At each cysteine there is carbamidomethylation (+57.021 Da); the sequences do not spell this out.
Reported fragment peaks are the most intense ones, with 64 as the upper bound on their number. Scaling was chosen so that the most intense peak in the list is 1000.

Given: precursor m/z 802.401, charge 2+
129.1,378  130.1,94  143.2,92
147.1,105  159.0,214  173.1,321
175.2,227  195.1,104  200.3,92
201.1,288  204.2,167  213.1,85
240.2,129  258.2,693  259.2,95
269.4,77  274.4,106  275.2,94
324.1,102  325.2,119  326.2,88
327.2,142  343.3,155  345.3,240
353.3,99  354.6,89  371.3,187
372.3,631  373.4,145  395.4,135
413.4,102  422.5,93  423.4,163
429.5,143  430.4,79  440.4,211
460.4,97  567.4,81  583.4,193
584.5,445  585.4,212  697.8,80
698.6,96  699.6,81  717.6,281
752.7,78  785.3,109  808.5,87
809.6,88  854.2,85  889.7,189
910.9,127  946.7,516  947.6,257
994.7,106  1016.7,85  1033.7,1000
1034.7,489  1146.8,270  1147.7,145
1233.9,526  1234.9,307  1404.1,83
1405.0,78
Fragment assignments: 173.1 [a2] | 175.2 [y1] | 201.1 [b2] | 240.2 [b3-18] | 258.2 [b3] | 274.4 [y2] | 343.3 [a4] | 345.3 [y3] | 353.3 [b4-18] | 371.3 [b4] | 440.4 [b5-18] | 460.4 [y4] | 717.6 [y6] | 889.7 [y8] | 946.7 [y9] | 947.6 [y9 isotope] | 1016.7 [y10-17] | 1033.7 [y10] | 1034.7 [y10 isotope] | 1146.8 [y11] | 1147.7 [y11 isotope] | 1233.9 [y12] | 1234.9 [y12 isotope] | 1404.1 [y14] | 1405.0 [y14 isotope]
ID: SLGLSLSGGDQEDAVR 99%
PTMs: none
Elemental formula: C65H110N20O27
Theoretical neutral mass: 1602.7849 Da
Matched intensity: 56%
Stretches of unproven order: S1-L2, G9-D10, Q11-E12

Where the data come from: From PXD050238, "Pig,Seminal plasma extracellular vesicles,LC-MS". Sample species: Sus scrofa domesticus. Conditions of this sample: strain: Yorkshire; material: seminal plasma extracellular vesicles; extract: ultracentrifugation-isolated vesicles, urea lysis, FASP trypsin digest. The peptides come from proteins digested with trypsin. The instrument was Orbitrap Fusion, and the fragmentation method was HCD. MS2 resolution: low (0.5 m/z tolerance).